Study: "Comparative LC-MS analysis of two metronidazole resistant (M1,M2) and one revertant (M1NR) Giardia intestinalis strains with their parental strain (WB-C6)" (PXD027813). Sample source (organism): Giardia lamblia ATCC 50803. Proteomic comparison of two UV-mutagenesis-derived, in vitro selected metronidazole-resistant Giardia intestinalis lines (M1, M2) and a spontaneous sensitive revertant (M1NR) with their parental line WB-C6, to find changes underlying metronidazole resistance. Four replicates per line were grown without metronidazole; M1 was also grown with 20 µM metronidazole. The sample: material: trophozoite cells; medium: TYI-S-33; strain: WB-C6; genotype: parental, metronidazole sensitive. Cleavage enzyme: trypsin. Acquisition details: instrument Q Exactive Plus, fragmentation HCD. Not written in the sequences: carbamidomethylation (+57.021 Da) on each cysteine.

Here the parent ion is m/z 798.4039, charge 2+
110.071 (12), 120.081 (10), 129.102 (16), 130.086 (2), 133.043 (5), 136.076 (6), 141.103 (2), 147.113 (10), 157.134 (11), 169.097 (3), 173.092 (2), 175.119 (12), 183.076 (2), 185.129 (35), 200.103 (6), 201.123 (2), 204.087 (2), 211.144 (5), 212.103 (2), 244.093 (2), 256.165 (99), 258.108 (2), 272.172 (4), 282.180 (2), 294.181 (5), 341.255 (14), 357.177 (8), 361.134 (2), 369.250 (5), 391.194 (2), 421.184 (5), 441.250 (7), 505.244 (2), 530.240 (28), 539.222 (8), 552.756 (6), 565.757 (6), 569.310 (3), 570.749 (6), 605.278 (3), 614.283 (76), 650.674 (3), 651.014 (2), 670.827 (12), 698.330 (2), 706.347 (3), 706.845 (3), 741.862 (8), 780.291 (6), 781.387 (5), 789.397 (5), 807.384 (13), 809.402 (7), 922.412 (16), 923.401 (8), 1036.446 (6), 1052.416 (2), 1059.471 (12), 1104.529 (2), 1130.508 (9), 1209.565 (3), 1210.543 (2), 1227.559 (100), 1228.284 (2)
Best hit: IAALPAHDSSELSER (prob. 0.99)
Molecular formula: C67H110N20O25
Monoisotopic mass: 1594.7951 Da
Error: -1.2 ppm
Intensity explained: 75%
Backbone bonds with an ion: 10 of 14
Protein: Ankyrin repeat protein 3 (GL50803_0061564, A0A644EY11)
Position in protein: 379-393
Organism: Giardia intestinalis
Observed mass: 1594.793 Da
Peak identities:
| m/z | ion |
|---|---|
| 175.119 | y1 |
| 391.194 | y3 |
| 807.384 | y7 |
| 922.412 | y8 |
| 1059.471 | y9 |
| 530.240 | y9++ |
| 1130.508 | y10 |
| 565.757 | y10++ |
| 1227.559 | y11 |
| 614.283 | y11++ |
| 670.827 | y12++ |
| 706.347 | y13++ |
| 741.862 | y14++ |
| 185.129 | b2 |
| 256.165 | b3 |
| 369.250 | b4 |
| 1210.543 | y11-NH3 |
| 605.278 | y11-H2O++ |
| 157.134 | a2 |
| 341.255 | a4 |
| 789.397 | prec-H2O++ |
| 141.103 | internal PA-CO |
| 169.097 | internal PA |
| 201.123 | internal LS |
| 211.144 | internal LP |
| 282.180 | internal ALP |
| 421.184 | internal PAHD |
| 110.071 | imm H |
| 706.845 | y13++ M+1 |